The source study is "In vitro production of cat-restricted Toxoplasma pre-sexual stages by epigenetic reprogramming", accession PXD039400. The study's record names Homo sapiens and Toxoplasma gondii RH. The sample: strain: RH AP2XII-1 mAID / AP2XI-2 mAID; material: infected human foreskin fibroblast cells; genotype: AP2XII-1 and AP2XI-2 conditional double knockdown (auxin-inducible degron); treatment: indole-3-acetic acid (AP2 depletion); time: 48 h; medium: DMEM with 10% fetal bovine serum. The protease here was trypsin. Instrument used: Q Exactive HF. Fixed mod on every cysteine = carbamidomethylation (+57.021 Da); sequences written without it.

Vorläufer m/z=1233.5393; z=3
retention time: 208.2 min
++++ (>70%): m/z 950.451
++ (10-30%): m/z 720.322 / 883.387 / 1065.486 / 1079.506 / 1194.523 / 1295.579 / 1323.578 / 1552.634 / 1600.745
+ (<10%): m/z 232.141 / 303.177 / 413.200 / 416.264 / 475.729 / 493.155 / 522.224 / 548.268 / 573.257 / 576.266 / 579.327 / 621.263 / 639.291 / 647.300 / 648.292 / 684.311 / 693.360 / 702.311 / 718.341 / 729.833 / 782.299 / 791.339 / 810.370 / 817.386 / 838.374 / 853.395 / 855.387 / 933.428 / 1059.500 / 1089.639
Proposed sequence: FDDDKVYPVSEYAAIGDNFGGDEEDPCNYLAGR (prob. 0.99)
Modifications: only the fixed ones; Elemental formula: C161H228N40O59S; Monoisotopic mass: 3697.5791 Da; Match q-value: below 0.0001; Protein's organism: Toxoplasma gondii; Precursor neutral mass: 3697.596 Da; Order not shown by the fragments: F1-D4, P8-V9, S10-E11, I15-F19, G20-D22, G32-R33
Peak annotations: y2 (232.141) | y3 (303.177) | y4 (416.264) | y8++ (475.729) | b4 (493.155) | int. PVSEY (576.266) | y5 (579.327) | b5 (621.263) | b11-H2O++ (639.291) | int. PVSEYA (647.300) | b11++ (648.292) | y6 (693.360) | b6-H2O (702.311) | b6 (720.322) | b12++ (729.833) | y7 (853.395) | a7 (855.387) | b7 (883.387) | y8-NH3 (933.428) | y8 (950.451) | y9 (1065.486) | b9 (1079.506) | y10 (1194.523) | b11 (1295.579) | y11 (1323.578) | y14 (1552.634) | b14 (1600.745)